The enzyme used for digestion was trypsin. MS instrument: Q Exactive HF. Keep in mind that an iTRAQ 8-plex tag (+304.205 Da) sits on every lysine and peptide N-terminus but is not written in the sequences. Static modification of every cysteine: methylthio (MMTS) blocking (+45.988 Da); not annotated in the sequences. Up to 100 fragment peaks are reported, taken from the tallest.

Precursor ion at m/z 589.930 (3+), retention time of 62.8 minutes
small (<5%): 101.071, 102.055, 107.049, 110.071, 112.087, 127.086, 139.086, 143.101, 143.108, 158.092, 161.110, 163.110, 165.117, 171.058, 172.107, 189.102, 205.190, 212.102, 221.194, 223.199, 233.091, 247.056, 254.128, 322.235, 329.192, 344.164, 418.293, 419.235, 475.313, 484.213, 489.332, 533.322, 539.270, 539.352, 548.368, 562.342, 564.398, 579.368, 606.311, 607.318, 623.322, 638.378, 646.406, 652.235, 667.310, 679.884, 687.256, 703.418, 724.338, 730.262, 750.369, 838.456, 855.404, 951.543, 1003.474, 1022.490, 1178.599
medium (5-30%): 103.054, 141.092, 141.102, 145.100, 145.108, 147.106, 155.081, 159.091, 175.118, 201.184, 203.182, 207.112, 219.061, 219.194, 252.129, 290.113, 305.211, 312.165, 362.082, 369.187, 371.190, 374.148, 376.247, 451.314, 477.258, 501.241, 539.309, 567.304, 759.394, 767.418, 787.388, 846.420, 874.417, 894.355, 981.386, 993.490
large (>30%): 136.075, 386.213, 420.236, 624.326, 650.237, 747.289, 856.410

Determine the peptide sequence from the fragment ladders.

Since the precursor at m/z 589.930 has charge 3+, its neutral mass is 1766.768 Da.

Series: y; read from: C-terminus; start: water plus a proton (19.018):
y1 175.118: +156.100 = R
y3 329.192: +154.074 = a gap, perhaps G + P
y4 386.213: +57.021 = G
y5 501.241: +115.028 = D
y6 650.237: +148.996 = C(+45.99)
y7 747.289: +97.052 = P
y8 894.355: +147.066 = F
y9 981.386: +87.031 = S
Last y -> MH+ (whole peptide): 786.39 = unidentified residues

From a start of one proton (1.007), the b ions read from the N-terminal end:
b1 420.236: +419.229 = D with the terminal +304.21
b2 567.304: +147.068 = F
b3 624.326: +57.022 = G
b4 787.388: +163.062 = Y
b5 874.417: +87.029 = S

Result: DFGYSFPCDG[154.074]R, incomplete where a mass is shown.

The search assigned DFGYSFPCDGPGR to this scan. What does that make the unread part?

- PG: calculated 154.074, observed 154.074
Whole peptide: calculated 1766.770 Da, measured 1766.768.

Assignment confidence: near certain, 99%
Ions assigned:
175.118	y1
329.192	y3
386.213	y4
501.241	y5
650.237	y6
747.289	y7
374.148	y7²⁺
894.355	y8
981.386	y9
420.236	b1
567.304	b2
624.326	b3
787.388	b4
874.417	b5
158.092	y1-NH3
312.165	y3-NH3
369.187	y4-NH3
484.213	y5-NH3
730.262	y7-NH3
606.311	b3-H2O
856.410	b5-H2O
1003.474	b6-H2O
539.309	a2
759.394	a4
127.086	int(GP-CO)
155.081	int(GP)
212.102	int(GPG)
219.061	int(PC-CO)
247.056	int(PC)
362.082	int(PCD)
112.087	imm R-NH3
136.075	imm Y
305.211	whole tag